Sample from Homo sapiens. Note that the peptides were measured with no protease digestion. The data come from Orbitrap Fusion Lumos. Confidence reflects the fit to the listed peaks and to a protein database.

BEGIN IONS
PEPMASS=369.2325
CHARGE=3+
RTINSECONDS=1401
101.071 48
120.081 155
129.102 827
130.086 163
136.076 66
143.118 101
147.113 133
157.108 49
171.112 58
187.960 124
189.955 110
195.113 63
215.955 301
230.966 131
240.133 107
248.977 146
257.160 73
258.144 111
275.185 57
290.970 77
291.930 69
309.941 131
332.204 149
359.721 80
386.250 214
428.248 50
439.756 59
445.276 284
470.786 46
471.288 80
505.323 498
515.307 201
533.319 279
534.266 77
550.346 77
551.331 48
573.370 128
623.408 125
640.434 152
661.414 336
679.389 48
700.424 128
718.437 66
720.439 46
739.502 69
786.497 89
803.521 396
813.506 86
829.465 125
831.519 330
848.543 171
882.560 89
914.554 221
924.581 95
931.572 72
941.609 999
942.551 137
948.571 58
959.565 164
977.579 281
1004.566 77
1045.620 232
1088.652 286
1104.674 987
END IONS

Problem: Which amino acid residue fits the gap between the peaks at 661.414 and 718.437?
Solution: The interval measures 57.023 and matches glycine (G), residue mass 57.021.

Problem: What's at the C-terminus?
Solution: Lysine, K.

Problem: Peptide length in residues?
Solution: Residue count: 9.

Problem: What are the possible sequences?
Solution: RTKFKGLQK
Confidence: 99%

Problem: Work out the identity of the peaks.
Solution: 101.071 (imm. Q); 120.081 (imm. F); 129.102 (y1-H2O); 130.086 (y1-NH3); 147.113 (y1); 257.160 (y2-H2O); 258.144 (y2-NH3); 359.721 (b6²⁺); 386.250 (b3); 428.248 (y4-NH3); 445.276 (y4); 471.288 (b8-H2O²⁺); 505.323 (a4); 515.307 (b4-H2O); 533.319 (b4); 573.370 (y5); 661.414 (b5); 700.424 (b6-H2O); 718.437 (b6); 720.439 (y6); 803.521 (a7); 813.506 (b7-H2O); 831.519 (b7); 931.572 (y8-H2O); 942.551 (b8-NH3)

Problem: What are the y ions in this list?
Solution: y1, y4, y5 and y6.

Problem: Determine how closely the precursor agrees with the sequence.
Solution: Calc. m/z 369.2329, error -1.0 ppm.

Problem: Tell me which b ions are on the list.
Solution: b3, b4, b5, b6 and b7.

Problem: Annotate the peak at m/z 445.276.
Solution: m/z 445.276, ion y4, the last 4 residues (GLQK), charge 1+.